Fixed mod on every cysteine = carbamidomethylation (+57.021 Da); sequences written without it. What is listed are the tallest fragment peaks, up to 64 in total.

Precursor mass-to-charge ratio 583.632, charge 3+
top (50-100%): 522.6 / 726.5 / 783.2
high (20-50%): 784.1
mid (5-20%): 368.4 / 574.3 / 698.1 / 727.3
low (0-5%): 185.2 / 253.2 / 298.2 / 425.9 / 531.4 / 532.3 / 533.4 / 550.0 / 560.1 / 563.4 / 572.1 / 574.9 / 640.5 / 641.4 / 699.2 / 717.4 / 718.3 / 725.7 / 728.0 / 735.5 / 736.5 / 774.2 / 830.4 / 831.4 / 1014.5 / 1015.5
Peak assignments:
735.5,y7+
368.4,y7++
640.5,y12++
698.1,y13++
726.5,y14++
783.2,y15++
522.6,y15+++
560.1,y16+++
185.2,b2+
298.2,b3+
1014.5,b10+
830.4,y16-H2O++
736.5,y7+ 13C
1015.5,b10+ 13C
Putative peptide: ALLGDDENADPHVLAAK, probability 90%
PTMs: none | Calculated monoisotopic mass: 1747.8741 Da | Observed mass: 1747.874 Da | Peptide ends: one end was not made by the enzyme | Stretches of unproven order: D6-D10, P11-K17

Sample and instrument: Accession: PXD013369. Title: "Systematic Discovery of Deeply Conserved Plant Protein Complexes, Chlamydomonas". The sample was sourced from Chlamydomonas reinhardtii. The sample: run type: fraction series; strain: UTEX 2337 (cell wall-less); material: whole cells; extract: nuclear extract (CelLytic PN kit); method: size exclusion fractionation (BioSep-SEC-s4000), Orbitrap Fusion; fraction: 27. The sample was digested using trypsin. Fragment tolerance: 0.5 m/z.